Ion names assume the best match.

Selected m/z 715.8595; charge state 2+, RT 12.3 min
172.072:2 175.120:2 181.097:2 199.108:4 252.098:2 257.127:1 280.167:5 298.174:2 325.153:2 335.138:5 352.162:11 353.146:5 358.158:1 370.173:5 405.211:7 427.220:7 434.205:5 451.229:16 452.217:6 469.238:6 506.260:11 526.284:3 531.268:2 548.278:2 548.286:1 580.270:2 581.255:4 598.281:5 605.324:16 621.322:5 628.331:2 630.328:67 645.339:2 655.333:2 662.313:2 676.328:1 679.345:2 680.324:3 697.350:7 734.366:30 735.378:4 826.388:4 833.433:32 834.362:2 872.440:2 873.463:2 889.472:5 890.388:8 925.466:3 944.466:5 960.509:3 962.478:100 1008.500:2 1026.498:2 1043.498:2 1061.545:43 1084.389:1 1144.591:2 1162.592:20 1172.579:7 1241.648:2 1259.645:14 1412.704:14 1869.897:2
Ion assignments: 175.120: y1 | 405.211: y3 | 506.260: y4 | 605.324: y5 | 734.366: y6 | 833.433: y7 | 962.478: y8 | 1061.545: y9 | 531.268: y9++ | 1162.592: y10 | 1259.645: y11 | 630.328: y11++ | 172.072: b2 | 370.173: b4 | 469.238: b5 | 598.281: b6 | 697.350: b7 | 826.388: b8 | 925.466: b9 | 1026.498: b10 | 944.466: y8-H2O | 1144.591: y10-H2O | 1241.648: y11-H2O | 621.322: y11-H2O++ | 252.098: b3-NH3 | 352.162: b4-H2O | 353.146: b4-NH3 | 451.229: b5-H2O | 452.217: b5-NH3 | 580.270: b6-H2O | 581.255: b6-NH3 | 679.345: b7-H2O | 680.324: b7-NH3 | 1008.500: b10-H2O | 181.097: internal-PT-H2O | 199.108: internal-PT | 280.167: internal-PTV-H2O | 298.174: internal-PTV | 427.220: internal-PTVE | 526.284: internal-PTVEV
Possible peptides: {"GNPTVEVEVTTER": 0.99}
Modifications: none | Elemental formula: C59H99N17O24 | Mass error: -0.3 ppm | Bonds covered: 10 of 12 | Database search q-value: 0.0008 | Protein: phosphopyruvate hydratase (Tb10.70.4740, Q38BV6) | Species: Trypanosoma brucei | Order not fixed by the main ion series: G1-N2, T11-E12
Probably mixed in: IEDVTPVPTDSTR, 2+, precursor 715.36. Ions: 358.158: b3 | 655.333: b6 | 676.328: y6 | 872.440: y8

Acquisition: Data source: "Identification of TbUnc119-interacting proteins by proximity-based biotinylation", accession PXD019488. Organism(s): Trypanosoma brucei. Sample details: strain: procyclic form; material: cells; genotype: N-terminal BioID2 fusion of TbUnc119 (3HA-BioID2-TbUnc119), cumate-inducible; treatment: proximity biotinylation bait: TbUnc119; extract: streptavidin affinity-purified biotinylated proteins, on-bead trypsin digest. The digestion used trypsin. Which instrument? TripleTOF 5600.